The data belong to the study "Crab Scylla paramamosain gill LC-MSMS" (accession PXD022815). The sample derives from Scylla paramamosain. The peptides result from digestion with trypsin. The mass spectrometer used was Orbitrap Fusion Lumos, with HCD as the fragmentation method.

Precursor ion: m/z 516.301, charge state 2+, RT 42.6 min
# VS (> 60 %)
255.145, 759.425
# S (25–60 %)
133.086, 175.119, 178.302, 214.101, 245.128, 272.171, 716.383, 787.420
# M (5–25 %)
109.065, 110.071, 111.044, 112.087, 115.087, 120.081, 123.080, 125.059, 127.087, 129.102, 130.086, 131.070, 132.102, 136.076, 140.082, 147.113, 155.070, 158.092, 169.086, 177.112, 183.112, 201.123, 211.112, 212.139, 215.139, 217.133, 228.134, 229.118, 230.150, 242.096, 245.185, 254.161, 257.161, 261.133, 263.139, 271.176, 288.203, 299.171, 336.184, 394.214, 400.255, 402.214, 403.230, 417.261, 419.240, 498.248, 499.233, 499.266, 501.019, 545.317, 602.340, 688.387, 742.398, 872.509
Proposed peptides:
* RLFQGNALL (secure)
Formula: C47H78N14O12
Bond coverage: 6 of 8
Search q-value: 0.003
From protein: Small ribosomal subunit protein uS4 (O3P69_014749, A0AAW0TY12)
Protein positions: 71-79
Observed mass: 1030.587 Da
Fragment ions: 112.087 is Imm-R-17 | 120.081 is Imm-F | 132.102 is y1 | 245.185 is y2 | 394.214 is b7^2 | 417.261 is b3 | 545.317 is b4 | 602.340 is b5 | 688.387 is a6 | 716.383 is b6 | 759.425 is a7 | 787.420 is b7